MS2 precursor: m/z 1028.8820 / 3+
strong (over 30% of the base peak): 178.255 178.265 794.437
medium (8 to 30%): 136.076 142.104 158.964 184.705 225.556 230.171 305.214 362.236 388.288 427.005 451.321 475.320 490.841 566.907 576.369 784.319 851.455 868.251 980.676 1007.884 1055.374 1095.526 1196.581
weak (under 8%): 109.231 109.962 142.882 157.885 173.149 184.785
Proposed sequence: (+304.21)-GITW(+31.99)GEDTLM(+15.99)EYLENPK(+304.21)K(+304.21) 90%
Formula: C119[13C]21H221N25[15N]6O43S
Calculated mass: 3083.6307 Da
Precursor error: -2.1 ppm
From protein: Cytochrome c, somatic (Cycs, P62897)
Residues: 57-74
Neutral mass: 3083.624 Da
Marked peaks: 794.44 is b4, 980.68 is y3, 451.32 is y1, 490.84 is y3++, 576.37 is b3, 475.32 is b2, 1095.53 is b7, 362.24 is b1, 851.46 is b5, 1196.58 is b8, 305.21 is cleaved tag, 136.08 is Y immonium

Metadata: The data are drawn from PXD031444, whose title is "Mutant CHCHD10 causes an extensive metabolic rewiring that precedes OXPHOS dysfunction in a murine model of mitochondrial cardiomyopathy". The biological material was derived from Mus musculus. Sample details: material: heart. The proteins had been digested by trypsin. Mass spectrometer Orbitrap Fusion Lumos, fragmentation HCD.